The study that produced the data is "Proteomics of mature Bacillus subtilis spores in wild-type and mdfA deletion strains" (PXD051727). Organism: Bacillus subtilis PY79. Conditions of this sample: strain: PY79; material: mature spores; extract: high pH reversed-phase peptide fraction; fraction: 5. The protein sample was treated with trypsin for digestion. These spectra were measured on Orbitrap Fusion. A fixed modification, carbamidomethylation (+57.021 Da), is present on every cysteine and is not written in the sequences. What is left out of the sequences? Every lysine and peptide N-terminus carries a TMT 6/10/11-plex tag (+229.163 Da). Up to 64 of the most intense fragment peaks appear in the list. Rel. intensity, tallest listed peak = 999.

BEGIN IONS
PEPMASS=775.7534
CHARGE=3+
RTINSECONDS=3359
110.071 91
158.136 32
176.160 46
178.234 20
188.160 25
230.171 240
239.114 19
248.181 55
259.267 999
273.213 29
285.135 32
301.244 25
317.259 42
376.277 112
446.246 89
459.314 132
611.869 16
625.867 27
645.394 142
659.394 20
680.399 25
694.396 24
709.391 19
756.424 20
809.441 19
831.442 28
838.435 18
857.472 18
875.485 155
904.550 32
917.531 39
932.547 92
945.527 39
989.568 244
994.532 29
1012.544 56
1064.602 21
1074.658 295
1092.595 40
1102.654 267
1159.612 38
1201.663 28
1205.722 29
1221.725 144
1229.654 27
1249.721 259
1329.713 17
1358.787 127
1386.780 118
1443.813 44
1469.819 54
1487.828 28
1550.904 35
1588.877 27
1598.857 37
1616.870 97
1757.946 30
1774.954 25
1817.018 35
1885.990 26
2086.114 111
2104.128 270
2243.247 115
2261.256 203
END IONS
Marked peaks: 110.071 [immonium H] | 230.171 [cleaved tag] | 376.277 [y1] | 446.246 [b2] | 459.314 [y2-CH4SO] | 645.394 [y3-CH4SO] | 709.391 [y3] | 838.435 [y4] | 875.485 [y5-CH4SO] | 904.550 [a4] | 932.547 [b4] | 989.568 [b5] | 1012.544 [y6-CH4SO] | 1074.658 [a6] | 1102.654 [b6] | 1159.612 [y7-CH4SO] | 1221.725 [a7] | 1249.721 [b7] | 1329.713 [y9-CH4SO] | 1358.787 [a8] | 1386.780 [b8] | 1469.819 [b9-H2O] | 1487.828 [b9] | 1588.877 [a10] | 1598.857 [b10-H2O] | 1616.870 [b10] | 1885.990 [b12-CH4SO]
Proposed peptide: TDKEGIFHTEWM[Oxidation]K, near certain
Modified residues: oxidation on M12
Elemental formula: C97[13C]12H168N21[15N]3O29S
Mass error: -2.6 ppm
Intensity explained: 53%
Cleavages seen: 9 of 12
Protein: 6-phosphogluconate dehydrogenase, NADP(+)-dependent, decarboxylating (gndA, P80859)
Organism: Bacillus subtilis
Neutral mass: 2324.238 Da
Residues whose order the peaks leave open: T1-D2, K3-E4, W11-M12